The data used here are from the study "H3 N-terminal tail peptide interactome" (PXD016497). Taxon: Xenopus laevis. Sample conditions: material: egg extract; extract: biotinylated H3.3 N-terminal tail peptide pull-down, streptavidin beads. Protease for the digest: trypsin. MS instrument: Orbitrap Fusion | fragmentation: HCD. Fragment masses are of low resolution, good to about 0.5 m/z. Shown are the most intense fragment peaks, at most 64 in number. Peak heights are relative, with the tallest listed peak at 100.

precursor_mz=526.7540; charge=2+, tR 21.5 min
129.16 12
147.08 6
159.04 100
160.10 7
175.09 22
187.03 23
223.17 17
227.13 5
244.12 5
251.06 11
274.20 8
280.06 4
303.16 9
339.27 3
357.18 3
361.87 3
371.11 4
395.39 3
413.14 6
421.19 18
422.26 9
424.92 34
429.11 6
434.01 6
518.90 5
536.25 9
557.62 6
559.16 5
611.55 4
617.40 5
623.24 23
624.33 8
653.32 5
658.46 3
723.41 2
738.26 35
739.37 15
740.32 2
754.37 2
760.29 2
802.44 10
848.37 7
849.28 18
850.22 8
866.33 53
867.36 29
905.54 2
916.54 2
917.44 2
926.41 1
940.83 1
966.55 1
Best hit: SVQDSDFVR [99%]
Formula: C44H69N13O17; Precursor error: +0.0 ppm; Cleavages seen: 7 of 8; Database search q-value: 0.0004; Neutral mass: 1051.493 Da; Stretches of unproven order: S1-V2
Fragment assignments:
  159.04 a2
  175.09 y1
  187.03 b2
  274.20 y2
  303.16 y5-H2O^2
  413.14 b4-NH3
  421.19 y3
  424.92 y7-H2O^2
  536.25 y4
  623.24 y5
  624.33 y5+i
  738.26 y6
  739.37 y6+i
  848.37 y7-H2O
  849.28 y7-NH3
  850.22 y7-NH3+i
  866.33 y7
  867.36 y7+i